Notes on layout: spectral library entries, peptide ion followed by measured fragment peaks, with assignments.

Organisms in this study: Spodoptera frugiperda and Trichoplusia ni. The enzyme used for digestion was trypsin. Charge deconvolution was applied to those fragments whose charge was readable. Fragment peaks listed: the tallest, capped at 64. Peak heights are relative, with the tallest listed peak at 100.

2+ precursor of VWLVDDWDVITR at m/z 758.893
110.071,5
115.087,3
120.081,13
127.087,61
129.102,10
130.065,8
132.081,10
136.076,10
143.118,5
147.113,4
156.076,3
158.093,2 "y1-NH3"
159.077,3
159.092,16 "W immonium"
169.061,2
171.113,3
174.055,3
175.119,16 "y1"
183.149,3
185.165,14 "LV-CO internal"
187.071,9
187.087,29
200.141,3
201.123,9
211.144,3
212.103,3
213.087,5
213.139,3
213.160,6 "LV internal"
226.118,2
228.134,3
229.118,5
241.133,3
244.129,2
244.165,4
255.150,4
258.160,46 "a2"
272.176,11 "WL-CO internal"
276.166,7 "y2"
282.181,5
286.155,100 "b2"
300.172,6 "WL internal"
328.186,4 "LVD internal"
343.198,4
386.213,4 "y6-H2O^2+"
389.250,7 "y3"
399.239,15 "b3"
417.139,4 "DDW internal"
426.271,2
488.318,33 "y4"
532.167,5 "DDWD internal"
603.345,8 "y5"
631.234,6
744.314,3
789.424,39 "y6"
904.451,27 "y7"
1002.459,4 "y8-NH3"
1019.477,49 "y8"
1046.566,4
1056.515,3
1118.546,56 "y9"
1151.531,4
1218.636,5
1231.630,61 "y10"
Certainty: very strong, 99%

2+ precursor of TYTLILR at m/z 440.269
110.072,8
120.081,25
127.087,3
128.107,4
129.102,32
130.086,10
136.076,40 "Y immonium"
141.102,3
143.118,3
146.060,3
147.113,16
157.134,3
158.092,7 "y1-NH3"
169.134,5
173.128,62
174.055,5
174.090,4
175.119,37 "y1"
183.149,4
185.128,6
187.144,27 "TL-CO internal"
192.102,10
193.096,7
197.128,8 "TL-H2O internal"
199.180,6 "LI-CO internal"
201.123,10
202.084,3
207.112,7
211.144,7
215.139,19 "TL internal"
226.155,6
227.175,5 "LI internal"
235.106,5
237.123,100 "a2"
243.133,5
244.165,31
256.165,15
265.117,15 "b2"
271.176,13 "y2-NH3"
288.203,11 "y2"
294.181,3
304.129,10
310.176,6
319.161,3
322.140,9
327.203,3
328.224,6 "TLI internal"
336.134,3
345.225,3
348.155,3 "b3-H2O"
384.260,4 "y3-NH3"
401.287,19 "y3"
500.283,3
514.371,21 "y4"
571.395,6
590.349,5
615.418,72 "y5"
625.403,7
665.385,4
678.381,13
703.436,4
760.472,7 "y6-H2O"
778.482,5 "y6"
800.469,3
Certainty: strong, 85%
Other contenders: TYTLIIR (very weak, 15%)

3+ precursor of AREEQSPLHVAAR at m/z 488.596
110.072,100 "H immonium"
115.087,6
116.071,6
120.081,33
126.055,8
129.102,17
130.087,6
131.082,14
136.076,13
147.113,8
154.050,6
158.092,7 "y1-NH3"
159.077,6
166.061,8
171.076,7
175.119,31 "y1"
183.149,5
189.087,20
191.118,6
209.140,12 "HV-CO internal"
211.119,6 "b2-NH3"
217.082,15
219.113,5
229.130,6 "y2-NH3"
235.119,5
237.135,18 "HV internal"
244.166,11
253.093,5
255.146,7
272.172,5
283.142,4
317.193,30 "y3"
383.172,7
416.262,53 "y4"
431.240,4
431.696,6
443.237,9
460.210,12
486.231,9 "b4"
513.253,11
537.239,4
553.321,84 "y5"
558.263,10
614.289,13 "b5"
628.278,7
666.406,12 "y6"
673.325,12 "a6"
683.307,25 "b6-H2O"
701.321,40 "b6"
763.456,13 "y7"
780.352,4
798.375,5 "b7"
850.490,4 "y8"
861.469,13
883.463,34 "a8"
911.458,29 "b8"
919.411,6
928.453,4
1004.510,7
1020.524,5 "a9"
1031.495,8 "b9-NH3"
1048.514,7 "b9"
1048.664,4
1463.772,20 "p"
Certainty: very strong, 99%

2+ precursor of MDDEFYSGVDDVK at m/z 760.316
110.072,24
120.081,56 "F immonium"
126.055,8
129.102,62 "y1-H2O"
130.086,26 "y1-NH3"
136.076,45 "Y immonium"
147.113,55 "y1"
157.097,15 "GV internal"
173.129,10
174.058,23
175.119,33
185.056,14
201.069,35
201.123,8
203.066,12 "DD-CO internal"
217.081,16 "DE-CO internal"
219.080,34 "a2"
231.061,36 "DD internal"
244.129,12 "SGV internal"
244.165,9
245.077,64 "DE internal"
246.181,72 "y2"
247.075,55 "b2"
249.123,9 "EF-CO internal"
274.188,21
277.118,20 "EF internal"
283.144,14 "FY-CO internal"
288.203,45
290.115,10
304.133,12
311.140,10 "FY internal"
330.130,13 "VDD internal"
342.093,9 "DDE-H2O internal"
357.106,9
359.155,18 "SGVD internal"
360.104,58 "DDE internal"
361.208,35 "y3"
362.101,95 "b3"
379.199,10
387.152,21 "GVDD internal"
392.145,28 "DEF internal"
456.172,19
458.227,17 "y4-H2O"
463.148,28 "a4"
473.134,9 "b4-H2O"
474.183,32
476.236,47 "y4"
491.143,23 "b4"
507.171,17 "DDEF internal"
522.220,9
545.258,8
573.252,9
575.304,17 "y5"
593.192,11
632.326,48 "y6"
637.245,12
701.344,8 "y7-H2O"
719.357,100 "y7"
882.419,97 "y8"
1029.490,52 "y9"
1103.571,14
1158.532,8 "y10"
1273.563,13 "y11"
1388.595,9 "y12"
Certainty: very strong, 99%

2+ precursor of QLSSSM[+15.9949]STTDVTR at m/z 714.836
110.072,52
129.066,15
129.102,91
130.087,7
136.076,22
147.113,13
157.061,7
175.119,25 "y1"
185.092,8
196.144,28
197.129,38
214.155,48 "a2"
222.160,12
224.139,17 "b2-H2O"
225.099,9
225.124,10 "b2-NH3"
240.170,9
242.150,14 "b2"
244.093,11
253.093,13
257.197,26
276.167,13 "y2"
282.108,7
300.119,20
312.154,17 "b3-NH3"
333.214,8
342.130,7
375.235,25 "y3"
390.210,23
462.255,8
465.173,18
490.262,8 "y4"
493.167,12
496.240,7
505.237,15
591.310,13 "y5"
608.194,26
625.219,11
633.294,23
676.388,10
692.359,19 "y6"
736.251,32
770.354,34
779.389,39 "y7"
862.427,14 "y8-CH4SO"
871.324,7
872.507,56
885.381,16
899.315,13
926.431,12 "y8"
949.458,17 "y9-CH4SO"
987.536,9
1028.359,12
1036.490,19 "y10-CH4SO"
1074.569,12
1111.476,30
1123.522,51 "y11-CH4SO"
1153.610,7
1171.622,100
1187.520,19 "y11"
1299.722,13
1346.657,26
1410.650,13
1427.813,40
Certainty: very strong, 99%